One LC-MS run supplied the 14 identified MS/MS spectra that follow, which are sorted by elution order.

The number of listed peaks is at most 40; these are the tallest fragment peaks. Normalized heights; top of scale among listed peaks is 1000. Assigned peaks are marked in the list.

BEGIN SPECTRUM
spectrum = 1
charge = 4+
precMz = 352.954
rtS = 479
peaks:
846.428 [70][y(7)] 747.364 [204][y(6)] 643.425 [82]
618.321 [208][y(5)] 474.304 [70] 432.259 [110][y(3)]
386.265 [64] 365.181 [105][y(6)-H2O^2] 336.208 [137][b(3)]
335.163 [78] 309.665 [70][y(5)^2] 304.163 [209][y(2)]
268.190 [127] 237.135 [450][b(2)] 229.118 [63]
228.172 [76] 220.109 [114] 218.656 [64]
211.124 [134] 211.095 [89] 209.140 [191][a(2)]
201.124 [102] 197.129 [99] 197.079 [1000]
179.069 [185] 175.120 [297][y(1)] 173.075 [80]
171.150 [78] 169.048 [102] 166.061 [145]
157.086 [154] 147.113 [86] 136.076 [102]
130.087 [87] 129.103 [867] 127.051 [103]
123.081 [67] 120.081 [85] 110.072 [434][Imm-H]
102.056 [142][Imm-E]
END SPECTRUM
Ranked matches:
- VHVKVVEGEKER | 0.99
Formula: C61H105N19O19; Explained intensity: 38%; Protein's organism: Nitrospira moscoviensis

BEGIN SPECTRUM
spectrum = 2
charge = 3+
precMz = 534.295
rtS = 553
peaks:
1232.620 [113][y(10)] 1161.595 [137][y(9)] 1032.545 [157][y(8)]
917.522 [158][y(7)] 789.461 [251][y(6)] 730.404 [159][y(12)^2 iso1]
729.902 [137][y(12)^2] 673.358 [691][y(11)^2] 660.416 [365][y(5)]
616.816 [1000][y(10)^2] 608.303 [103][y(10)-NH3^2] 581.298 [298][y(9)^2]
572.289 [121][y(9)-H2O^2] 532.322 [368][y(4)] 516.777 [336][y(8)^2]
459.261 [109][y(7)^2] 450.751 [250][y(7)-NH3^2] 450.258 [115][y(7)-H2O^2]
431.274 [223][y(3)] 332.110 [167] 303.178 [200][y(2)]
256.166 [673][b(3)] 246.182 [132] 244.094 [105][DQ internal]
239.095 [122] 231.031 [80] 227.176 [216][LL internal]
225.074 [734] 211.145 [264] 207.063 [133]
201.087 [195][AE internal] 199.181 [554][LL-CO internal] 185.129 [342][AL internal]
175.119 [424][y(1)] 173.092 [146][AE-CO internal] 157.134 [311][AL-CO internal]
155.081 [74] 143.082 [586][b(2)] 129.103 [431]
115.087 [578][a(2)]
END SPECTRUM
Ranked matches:
- AALLAEDQEKTKQR | 0.99
Formula: C67H117N21O24; Explained intensity: 82%; Protein's organism: Nitrospira moscoviensis

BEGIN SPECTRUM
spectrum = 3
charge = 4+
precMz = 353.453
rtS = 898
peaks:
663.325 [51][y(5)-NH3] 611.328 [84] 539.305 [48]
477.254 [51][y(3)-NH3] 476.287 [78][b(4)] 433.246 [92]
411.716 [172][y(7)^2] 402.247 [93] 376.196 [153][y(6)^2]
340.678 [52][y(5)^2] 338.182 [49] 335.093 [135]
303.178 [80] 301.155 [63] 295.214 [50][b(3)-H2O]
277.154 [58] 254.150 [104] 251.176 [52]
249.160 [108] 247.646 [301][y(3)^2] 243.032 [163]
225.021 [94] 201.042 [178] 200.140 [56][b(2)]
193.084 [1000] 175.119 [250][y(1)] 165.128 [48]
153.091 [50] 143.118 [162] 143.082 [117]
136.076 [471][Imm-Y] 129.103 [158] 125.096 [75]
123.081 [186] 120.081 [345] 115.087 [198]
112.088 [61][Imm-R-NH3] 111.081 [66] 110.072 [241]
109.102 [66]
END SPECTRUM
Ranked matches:
- AKIYLAAADYRR | 0.99
Formula: C64H103N19O17; Explained intensity: 30%; Protein's organism: Nitrospira moscoviensis

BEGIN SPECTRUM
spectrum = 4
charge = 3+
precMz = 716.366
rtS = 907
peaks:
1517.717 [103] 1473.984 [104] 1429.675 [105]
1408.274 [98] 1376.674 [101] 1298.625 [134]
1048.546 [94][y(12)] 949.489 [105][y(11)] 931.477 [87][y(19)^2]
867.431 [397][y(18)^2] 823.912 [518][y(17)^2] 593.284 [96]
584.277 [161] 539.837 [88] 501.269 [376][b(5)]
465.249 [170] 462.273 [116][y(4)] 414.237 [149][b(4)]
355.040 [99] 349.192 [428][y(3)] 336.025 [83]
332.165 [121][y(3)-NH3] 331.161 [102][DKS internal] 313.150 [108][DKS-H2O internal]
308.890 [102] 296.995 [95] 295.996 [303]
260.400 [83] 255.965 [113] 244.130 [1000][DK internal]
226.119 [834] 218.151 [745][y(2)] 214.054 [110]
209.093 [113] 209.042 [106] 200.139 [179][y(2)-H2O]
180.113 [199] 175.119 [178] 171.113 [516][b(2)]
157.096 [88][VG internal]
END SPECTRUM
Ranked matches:
- GLDKSPSEERVGAGSGGTLMAK | 0.90
Formula: C88H151N27O33S; Explained intensity: 59%; Protein's organism: Nitrospira moscoviensis

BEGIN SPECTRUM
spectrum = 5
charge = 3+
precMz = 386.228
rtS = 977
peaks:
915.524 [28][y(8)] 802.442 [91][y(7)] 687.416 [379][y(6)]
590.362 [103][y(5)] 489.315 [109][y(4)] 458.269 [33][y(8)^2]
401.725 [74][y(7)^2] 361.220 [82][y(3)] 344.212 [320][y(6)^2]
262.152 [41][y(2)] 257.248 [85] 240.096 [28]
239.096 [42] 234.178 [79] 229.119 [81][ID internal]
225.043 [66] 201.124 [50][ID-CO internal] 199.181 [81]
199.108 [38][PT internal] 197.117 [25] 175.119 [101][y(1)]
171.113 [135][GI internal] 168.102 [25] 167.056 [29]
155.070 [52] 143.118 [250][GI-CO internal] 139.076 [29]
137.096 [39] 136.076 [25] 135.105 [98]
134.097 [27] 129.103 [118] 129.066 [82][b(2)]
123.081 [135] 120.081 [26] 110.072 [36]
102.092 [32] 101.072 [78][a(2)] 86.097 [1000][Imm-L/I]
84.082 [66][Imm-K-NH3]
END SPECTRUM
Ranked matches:
- AGIIDPTKVSR | 0.99
Formula: C50H89N15O16; Explained intensity: 75%; Protein's organism: Nitrospira moscoviensis

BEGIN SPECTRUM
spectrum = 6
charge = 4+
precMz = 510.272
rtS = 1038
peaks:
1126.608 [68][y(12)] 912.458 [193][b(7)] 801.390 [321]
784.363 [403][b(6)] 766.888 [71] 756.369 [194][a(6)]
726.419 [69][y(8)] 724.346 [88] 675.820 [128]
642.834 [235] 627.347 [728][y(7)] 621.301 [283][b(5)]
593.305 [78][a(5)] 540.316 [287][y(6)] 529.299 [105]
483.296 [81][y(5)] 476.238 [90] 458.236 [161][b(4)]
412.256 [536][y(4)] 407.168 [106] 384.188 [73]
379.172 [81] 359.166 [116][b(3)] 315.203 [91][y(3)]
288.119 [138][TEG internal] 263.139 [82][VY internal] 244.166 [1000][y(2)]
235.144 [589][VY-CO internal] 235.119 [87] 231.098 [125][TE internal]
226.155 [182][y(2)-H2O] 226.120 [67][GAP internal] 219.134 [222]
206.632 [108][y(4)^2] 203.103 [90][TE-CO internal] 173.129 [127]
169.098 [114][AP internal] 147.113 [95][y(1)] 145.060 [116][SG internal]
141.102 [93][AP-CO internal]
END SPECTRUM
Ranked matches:
- SRDVYYKTEGIVSGAPAPK | 0.99
Formula: C91H144N24O29; Explained intensity: 78%; Protein's organism: Nitrospira moscoviensis

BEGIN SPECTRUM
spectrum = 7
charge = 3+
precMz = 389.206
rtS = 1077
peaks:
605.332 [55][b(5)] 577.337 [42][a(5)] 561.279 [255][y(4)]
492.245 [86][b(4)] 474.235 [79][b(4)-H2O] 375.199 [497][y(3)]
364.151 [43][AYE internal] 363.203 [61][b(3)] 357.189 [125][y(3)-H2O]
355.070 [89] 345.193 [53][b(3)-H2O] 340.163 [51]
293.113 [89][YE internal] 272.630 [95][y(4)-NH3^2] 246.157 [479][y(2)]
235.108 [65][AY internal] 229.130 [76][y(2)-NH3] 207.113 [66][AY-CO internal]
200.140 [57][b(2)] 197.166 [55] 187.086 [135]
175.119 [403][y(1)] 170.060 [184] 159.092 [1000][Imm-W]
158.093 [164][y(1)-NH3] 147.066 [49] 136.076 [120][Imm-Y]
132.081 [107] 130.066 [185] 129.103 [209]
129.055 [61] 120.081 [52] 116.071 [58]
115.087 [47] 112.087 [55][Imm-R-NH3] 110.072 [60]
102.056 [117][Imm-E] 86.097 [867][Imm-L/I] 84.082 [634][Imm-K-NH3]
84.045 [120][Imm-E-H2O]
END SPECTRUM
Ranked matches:
- KAYELWEAR | 0.99
Formula: C54H80N14O15; Explained intensity: 81%; Protein's organism: Nitrospira moscoviensis

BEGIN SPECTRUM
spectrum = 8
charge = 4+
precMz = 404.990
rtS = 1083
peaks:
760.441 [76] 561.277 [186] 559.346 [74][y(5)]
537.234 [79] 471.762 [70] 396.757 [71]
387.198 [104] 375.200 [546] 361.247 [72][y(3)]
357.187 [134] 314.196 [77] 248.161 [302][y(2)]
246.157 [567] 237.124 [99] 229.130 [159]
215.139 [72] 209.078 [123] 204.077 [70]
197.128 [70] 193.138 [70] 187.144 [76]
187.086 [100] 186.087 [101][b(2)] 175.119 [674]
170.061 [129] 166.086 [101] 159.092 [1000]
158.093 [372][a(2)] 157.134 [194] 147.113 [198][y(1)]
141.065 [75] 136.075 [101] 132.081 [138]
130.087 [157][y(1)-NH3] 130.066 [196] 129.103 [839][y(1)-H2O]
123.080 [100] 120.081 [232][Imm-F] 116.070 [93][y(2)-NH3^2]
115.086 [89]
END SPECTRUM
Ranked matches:
- NAILDKKFGAPTITK | 0.90
Formula: C74H125N19O21; Explained intensity: 31%; Protein's organism: Nitrospira moscoviensis

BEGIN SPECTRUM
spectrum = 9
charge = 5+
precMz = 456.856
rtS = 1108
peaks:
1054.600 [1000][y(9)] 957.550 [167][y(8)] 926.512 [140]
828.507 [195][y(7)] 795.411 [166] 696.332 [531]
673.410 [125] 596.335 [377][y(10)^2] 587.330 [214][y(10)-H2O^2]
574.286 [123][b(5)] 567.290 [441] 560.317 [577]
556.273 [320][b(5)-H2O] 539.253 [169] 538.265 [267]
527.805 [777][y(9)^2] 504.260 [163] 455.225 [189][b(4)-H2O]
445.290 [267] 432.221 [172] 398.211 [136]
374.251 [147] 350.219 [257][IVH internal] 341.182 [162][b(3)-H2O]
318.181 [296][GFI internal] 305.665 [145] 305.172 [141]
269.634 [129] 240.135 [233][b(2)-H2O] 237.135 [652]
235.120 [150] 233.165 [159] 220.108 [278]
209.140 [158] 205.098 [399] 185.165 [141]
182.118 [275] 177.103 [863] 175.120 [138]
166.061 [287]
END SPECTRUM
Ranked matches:
- EKTNTVGFIVHPEANRVQIK | 0.90
Formula: C101H166N30O30; Explained intensity: 37%; Protein's organism: Nitrospira moscoviensis

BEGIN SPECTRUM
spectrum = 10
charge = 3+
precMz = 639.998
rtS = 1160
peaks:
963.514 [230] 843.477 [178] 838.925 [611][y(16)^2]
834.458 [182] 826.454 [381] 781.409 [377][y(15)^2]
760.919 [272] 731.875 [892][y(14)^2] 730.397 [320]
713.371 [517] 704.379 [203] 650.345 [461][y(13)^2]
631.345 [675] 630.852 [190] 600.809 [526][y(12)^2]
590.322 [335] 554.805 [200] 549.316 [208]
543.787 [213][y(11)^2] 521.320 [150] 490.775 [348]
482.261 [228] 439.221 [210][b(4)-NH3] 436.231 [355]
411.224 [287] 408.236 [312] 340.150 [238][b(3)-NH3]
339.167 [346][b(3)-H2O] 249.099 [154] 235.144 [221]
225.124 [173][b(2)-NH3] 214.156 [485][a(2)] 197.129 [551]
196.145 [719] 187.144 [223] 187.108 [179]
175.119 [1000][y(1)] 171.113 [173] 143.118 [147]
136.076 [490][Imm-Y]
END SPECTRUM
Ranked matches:
- QIDVYVNGPGSGRESAIR | 0.90
Formula: C81H132N26O28; Explained intensity: 43%; Protein's organism: Nitrospira moscoviensis

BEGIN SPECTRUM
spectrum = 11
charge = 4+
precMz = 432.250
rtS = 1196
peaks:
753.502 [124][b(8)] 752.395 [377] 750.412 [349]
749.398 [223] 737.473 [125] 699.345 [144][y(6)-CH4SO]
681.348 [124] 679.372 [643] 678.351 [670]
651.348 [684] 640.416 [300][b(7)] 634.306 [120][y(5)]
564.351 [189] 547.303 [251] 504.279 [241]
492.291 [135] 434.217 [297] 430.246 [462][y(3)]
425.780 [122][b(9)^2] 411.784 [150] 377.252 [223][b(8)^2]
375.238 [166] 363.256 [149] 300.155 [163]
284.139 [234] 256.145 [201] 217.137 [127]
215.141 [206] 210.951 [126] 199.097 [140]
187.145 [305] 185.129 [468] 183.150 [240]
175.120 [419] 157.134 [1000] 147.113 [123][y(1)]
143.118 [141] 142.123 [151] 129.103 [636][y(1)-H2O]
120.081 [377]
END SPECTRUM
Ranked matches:
- IKKGGVGLPIEGM(ox)PWK | 0.90
Formula: C80H132N20O20S; Explained intensity: 20%; Protein's organism: Nitrospira moscoviensis

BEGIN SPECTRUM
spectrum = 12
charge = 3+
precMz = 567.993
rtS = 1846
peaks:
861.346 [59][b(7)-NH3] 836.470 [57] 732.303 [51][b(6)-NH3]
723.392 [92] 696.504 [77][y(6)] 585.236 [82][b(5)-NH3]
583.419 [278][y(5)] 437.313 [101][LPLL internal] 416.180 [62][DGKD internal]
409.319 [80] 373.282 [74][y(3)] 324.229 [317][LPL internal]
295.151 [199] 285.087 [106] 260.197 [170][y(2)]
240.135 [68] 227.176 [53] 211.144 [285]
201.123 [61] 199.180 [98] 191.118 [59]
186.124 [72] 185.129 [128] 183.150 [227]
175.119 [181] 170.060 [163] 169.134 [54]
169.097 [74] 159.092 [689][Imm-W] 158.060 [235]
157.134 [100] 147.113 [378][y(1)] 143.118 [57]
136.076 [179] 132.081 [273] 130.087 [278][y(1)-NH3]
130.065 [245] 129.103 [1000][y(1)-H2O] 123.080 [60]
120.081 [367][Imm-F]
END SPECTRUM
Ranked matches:
- WDGKDFEKLPLLIK | 0.90
Formula: C82H128N18O21; Explained intensity: 55%; Protein's organism: Nitrospira moscoviensis

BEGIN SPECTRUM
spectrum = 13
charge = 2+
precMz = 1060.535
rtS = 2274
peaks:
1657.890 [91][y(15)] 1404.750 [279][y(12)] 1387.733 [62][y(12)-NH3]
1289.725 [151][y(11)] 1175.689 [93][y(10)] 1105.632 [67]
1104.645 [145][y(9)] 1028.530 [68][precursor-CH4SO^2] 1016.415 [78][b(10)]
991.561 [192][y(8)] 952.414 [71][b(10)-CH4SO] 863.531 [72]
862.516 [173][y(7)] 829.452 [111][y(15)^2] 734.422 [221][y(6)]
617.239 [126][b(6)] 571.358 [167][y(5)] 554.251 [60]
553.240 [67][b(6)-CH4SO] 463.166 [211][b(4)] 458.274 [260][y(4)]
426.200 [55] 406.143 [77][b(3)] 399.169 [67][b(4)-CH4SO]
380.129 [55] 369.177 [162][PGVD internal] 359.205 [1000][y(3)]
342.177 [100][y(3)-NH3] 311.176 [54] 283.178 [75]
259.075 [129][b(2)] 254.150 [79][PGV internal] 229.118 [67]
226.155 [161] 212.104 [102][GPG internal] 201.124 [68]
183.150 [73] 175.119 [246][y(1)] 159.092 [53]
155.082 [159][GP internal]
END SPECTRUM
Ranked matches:
- (pyro)-QM(ox)FGPGVDNAIEKYLVPSR | 0.99
Formula: C95H146N24O29S; Explained intensity: 84%

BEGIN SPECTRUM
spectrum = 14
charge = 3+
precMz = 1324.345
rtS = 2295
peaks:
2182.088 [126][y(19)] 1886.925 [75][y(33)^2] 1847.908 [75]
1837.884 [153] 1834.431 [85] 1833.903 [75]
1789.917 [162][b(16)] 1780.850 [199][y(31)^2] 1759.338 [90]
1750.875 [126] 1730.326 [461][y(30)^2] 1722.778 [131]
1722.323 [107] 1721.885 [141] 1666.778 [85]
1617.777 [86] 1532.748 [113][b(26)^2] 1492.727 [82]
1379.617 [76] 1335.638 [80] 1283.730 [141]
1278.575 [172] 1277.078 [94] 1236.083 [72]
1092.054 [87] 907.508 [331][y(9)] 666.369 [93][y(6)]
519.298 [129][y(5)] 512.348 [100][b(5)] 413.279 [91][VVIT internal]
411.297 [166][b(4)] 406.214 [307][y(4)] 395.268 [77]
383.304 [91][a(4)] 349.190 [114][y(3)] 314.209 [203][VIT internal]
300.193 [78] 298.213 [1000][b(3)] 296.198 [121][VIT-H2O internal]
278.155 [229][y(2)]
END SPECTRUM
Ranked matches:
- VVVITPEYNPTAYRADYWMPLRPESDGALFLGAMK | 0.90
Formula: C183H276N44O51S2; Explained intensity: 66%; Protein's organism: Nitrospira moscoviensis

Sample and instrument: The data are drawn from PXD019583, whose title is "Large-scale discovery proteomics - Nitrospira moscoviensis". The sample was obtained from Nitrospira moscoviensis. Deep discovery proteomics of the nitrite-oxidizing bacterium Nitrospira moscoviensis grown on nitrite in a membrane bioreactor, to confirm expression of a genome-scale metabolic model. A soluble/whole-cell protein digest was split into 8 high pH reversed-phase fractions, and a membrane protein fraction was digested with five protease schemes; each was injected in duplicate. The sample: strain: M-1; genome: NZ_CP011801.1; material: cells; medium: NOB mineral salts medium with nitrite; setting: membrane bioreactor, steady state; extract: membrane protein fraction (DDM solubilised). Protein digestion was performed with trypsin. The instrument used was Q Exactive.